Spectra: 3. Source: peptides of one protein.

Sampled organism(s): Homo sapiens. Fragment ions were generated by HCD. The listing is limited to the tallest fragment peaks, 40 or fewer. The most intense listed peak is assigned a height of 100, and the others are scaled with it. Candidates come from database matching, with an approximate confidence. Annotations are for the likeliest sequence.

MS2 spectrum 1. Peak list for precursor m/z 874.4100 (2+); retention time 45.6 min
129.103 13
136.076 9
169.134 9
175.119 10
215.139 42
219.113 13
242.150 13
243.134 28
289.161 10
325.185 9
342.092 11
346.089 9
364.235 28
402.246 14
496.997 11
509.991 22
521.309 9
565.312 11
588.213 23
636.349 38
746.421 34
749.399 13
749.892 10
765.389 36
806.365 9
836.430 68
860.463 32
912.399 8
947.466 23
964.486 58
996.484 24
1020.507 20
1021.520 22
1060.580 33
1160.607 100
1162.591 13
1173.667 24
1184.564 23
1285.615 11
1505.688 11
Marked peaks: 175.12 is y1+, 289.16 is y2+, 402.25 is y3+, 565.31 is y4+, 636.35 is y5+, 765.39 is y6+, 836.43 is y7+, 964.49 is y8+, 1160.61 is y10+, 1505.69 is y13+, 243.13 is b2+, 588.21 is b5+, 912.40 is b8+, 947.47 is y8-NH3+, 215.14 is a2+, 325.19 is internal PVQ, 346.09 is internal DDD, 136.08 is immonium Y
Plausible peptides:
  LEDDDPVQAEAYINR [99%]

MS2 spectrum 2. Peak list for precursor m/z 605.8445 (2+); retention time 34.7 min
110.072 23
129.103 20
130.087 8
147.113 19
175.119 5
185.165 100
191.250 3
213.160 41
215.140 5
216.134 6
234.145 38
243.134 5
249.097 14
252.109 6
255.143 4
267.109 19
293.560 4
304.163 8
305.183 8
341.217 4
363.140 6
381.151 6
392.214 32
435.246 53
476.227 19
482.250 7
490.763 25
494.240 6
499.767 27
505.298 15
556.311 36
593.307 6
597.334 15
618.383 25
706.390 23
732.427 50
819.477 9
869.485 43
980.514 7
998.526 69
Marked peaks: 147.11 is y1+, 234.15 is y2+, 305.18 is y3+, 392.21 is y4+, 505.30 is y5+, 618.38 is y6+, 732.43 is y7+, 869.49 is y8+, 435.25 is y8++, 998.53 is y9+, 499.77 is y9++, 556.31 is y10++, 213.16 is b2+, 593.31 is b5+, 706.39 is b6+, 819.48 is b7+, 129.10 is y1-H2O+, 130.09 is y1-NH3+, 216.13 is y2-H2O+, 980.51 is y9-H2O+, 490.76 is y9-H2O++, 185.17 is a2+, 597.33 is precursor-NH3++, 215.14 is internal IE-CO, 243.13 is internal IE, 249.10 is internal EH-H2O, 252.11 is internal HN, 267.11 is internal EH, 341.22 is internal NLL, 363.14 is internal EHN-H2O, 381.15 is internal EHN, 110.07 is immonium H
Plausible peptides:
  VIEHNLLSASK [99%]

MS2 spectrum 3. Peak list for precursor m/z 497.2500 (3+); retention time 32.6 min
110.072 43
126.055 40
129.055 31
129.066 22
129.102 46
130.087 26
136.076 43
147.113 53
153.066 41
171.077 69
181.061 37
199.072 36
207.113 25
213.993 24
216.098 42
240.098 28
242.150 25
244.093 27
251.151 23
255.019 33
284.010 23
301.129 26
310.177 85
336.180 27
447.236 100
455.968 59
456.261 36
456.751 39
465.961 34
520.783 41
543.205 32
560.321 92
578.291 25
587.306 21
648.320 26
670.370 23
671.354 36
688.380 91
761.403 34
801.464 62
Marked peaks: 147.11 is y1+, 310.18 is y2+, 447.24 is y3+, 560.32 is y4+, 688.38 is y5+, 801.46 is y6+, 129.10 is y1-H2O+, 130.09 is y1-NH3+, 671.35 is y5-NH3+, 336.18 is y5-NH3++, 456.75 is y7-NH3++, 520.78 is y8-H2O++, 578.29 is y9-NH3++, 199.07 is b2-H2O+, 543.21 is b5-H2O+, 216.10 is internal TN, 242.15 is internal QL, 244.09 is internal NE, 251.15 is internal IH, 301.13 is internal HY, 110.07 is immonium H, 136.08 is immonium Y
Plausible peptides:
  ESTNEQLQIHYK [99%]

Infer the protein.
COP9 signalosome complex subunit 4 (COPS4, Q9BT78).

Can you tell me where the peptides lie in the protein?
LEDDDPVQAEAYINR (156-170), ESTNEQLQIHYK (177-188), VIEHNLLSASK (304-314).

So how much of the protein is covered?
Sequence coverage: 38/406 residues, 9%.